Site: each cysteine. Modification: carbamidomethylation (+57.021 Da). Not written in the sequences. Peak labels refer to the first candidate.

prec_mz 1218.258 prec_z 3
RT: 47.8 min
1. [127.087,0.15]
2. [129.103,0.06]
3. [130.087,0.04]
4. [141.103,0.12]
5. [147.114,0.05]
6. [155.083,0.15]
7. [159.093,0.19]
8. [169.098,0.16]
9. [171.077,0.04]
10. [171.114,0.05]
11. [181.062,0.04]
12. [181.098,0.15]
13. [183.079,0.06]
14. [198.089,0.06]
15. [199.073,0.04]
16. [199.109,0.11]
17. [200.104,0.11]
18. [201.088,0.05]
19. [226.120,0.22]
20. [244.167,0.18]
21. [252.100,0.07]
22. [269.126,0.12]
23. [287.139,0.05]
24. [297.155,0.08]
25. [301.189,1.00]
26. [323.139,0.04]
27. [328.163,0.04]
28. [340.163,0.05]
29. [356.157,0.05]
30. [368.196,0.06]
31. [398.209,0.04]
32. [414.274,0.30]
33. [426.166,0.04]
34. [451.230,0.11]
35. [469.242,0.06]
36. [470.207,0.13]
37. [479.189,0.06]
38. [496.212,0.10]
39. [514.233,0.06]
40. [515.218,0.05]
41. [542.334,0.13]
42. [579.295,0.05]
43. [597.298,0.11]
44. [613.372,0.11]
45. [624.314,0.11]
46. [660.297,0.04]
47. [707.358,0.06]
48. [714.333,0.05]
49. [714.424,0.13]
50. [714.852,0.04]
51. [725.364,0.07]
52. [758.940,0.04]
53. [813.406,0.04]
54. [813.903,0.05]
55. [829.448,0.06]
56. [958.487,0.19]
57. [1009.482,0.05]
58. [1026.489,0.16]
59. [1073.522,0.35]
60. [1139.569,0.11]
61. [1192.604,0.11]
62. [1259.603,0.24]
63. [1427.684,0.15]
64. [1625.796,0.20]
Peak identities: 147.11: y1, 244.17: y2, 301.19: y3, 414.27: y4, 542.33: y5, 613.37: y6, 714.42: y7, 829.45: y8, 958.49: y9, 1073.52: y10, 1259.60: y11, 1427.68: y13, 1625.80: y15, 813.41: y15(2+), 199.11: b2, 398.21: b4, 469.24: b5, 597.30: b6, 725.36: b7, 1026.49: b10, 1139.57: b11, 129.10: y1-18, 130.09: y1-17, 181.10: b2-18, 451.23: b5-18, 579.30: b6-18, 707.36: b7-18, 1009.48: b10-17, 1192.60: b12-18, 171.11: a2, 127.09: internal GP-28, 141.10: internal AP-28, 155.08: internal GP, 169.10: internal AP, 183.08: internal EA-18, 200.10: internal QA, 201.09: internal EA, 226.12: internal PQ, 269.13: internal SQA-18, 287.14: internal SQA, 297.16: internal PQA, 328.16: internal AQQ, 368.20: internal PQAA, 470.21: internal PAWD, 624.31: internal PQAAQQ, 159.09: immonium W, 813.90: y15(2+) isotope
Possible identities: {"TPQAAQQTEALASTGSQAQSAPTPAWDEDTAQIGPK": "99%"}
PTMs: none | Calculated monoisotopic mass: 3651.7289 Da | Cleavages seen: 20 of 35 | Protein: Zinc finger protein 692 (ZNF692, Q9BU19) | Location: 282-317 | Taxon: Homo sapiens | Observed mass: 3651.752 Da | Stretches of unproven order: T1-P2, Q3-A4, T8-A10, A12-A21, P22-T23, P24-A25

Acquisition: Source organism: Homo sapiens. For digestion, trypsin was used. Peptides were fragmented with HCD.